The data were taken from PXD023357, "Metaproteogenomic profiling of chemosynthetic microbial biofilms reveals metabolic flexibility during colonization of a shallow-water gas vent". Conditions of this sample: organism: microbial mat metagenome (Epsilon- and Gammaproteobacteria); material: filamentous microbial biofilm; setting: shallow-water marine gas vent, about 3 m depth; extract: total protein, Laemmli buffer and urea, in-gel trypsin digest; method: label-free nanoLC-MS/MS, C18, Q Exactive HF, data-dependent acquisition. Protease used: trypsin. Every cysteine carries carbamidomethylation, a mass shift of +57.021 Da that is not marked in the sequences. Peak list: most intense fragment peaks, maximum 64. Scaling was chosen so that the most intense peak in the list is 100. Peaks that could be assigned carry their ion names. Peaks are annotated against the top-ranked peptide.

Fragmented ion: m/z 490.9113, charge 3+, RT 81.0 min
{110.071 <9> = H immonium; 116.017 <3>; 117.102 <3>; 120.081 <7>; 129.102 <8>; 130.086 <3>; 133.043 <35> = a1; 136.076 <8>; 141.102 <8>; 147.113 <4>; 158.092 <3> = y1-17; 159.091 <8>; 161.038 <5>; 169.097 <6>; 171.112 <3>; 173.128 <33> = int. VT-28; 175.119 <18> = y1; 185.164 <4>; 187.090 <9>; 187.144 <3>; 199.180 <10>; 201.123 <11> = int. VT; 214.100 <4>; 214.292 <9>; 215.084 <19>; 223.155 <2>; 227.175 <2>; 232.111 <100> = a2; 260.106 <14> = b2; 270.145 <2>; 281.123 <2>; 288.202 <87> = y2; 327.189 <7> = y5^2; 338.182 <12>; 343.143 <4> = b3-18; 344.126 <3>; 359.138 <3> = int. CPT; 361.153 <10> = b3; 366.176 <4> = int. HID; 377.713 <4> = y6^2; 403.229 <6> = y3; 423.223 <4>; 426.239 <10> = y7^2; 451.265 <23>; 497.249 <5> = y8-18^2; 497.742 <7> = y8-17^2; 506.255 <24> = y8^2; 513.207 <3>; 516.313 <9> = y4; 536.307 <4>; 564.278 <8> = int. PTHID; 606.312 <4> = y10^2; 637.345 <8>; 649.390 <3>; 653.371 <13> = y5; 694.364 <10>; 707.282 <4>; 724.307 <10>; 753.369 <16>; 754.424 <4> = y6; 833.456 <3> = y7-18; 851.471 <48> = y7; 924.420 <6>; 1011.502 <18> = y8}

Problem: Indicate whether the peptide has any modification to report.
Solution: Nope.

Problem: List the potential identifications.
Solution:
1. CVTVCPTHIDIR: 0.99